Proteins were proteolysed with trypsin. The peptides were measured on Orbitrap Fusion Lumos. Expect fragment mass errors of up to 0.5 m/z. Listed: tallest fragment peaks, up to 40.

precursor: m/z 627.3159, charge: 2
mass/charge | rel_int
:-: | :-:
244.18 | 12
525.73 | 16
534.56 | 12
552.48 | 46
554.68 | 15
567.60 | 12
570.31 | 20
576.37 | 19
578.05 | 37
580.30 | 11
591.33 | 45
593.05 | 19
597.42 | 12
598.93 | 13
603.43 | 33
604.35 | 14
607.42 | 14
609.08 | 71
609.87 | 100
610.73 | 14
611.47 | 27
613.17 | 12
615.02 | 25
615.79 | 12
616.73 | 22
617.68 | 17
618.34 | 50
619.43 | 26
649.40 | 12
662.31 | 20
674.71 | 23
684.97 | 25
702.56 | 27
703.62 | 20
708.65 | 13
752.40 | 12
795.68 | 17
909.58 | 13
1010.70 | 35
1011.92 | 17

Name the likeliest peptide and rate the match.
1. VSSANSRPPNPQ (99%)

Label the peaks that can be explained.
{"244.18": "y2", "534.56": "y10^2 or y5-H2O", "552.48": "y5", "554.68": "b11^2", "578.05": "y11^2", "618.34": "precursor-H2O^2", "702.56": "b7", "708.65": "y6", "795.68": "y7", "909.58": "y8", "1010.70": "b10"}

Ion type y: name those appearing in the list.
y2, y5, y6, y7, y8 and y11.

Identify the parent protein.
pyruvate decarboxylase (SELMODRAFT_157772, D8SRV3), residues 561 to 572 (not unique: other genes encoding it, 1).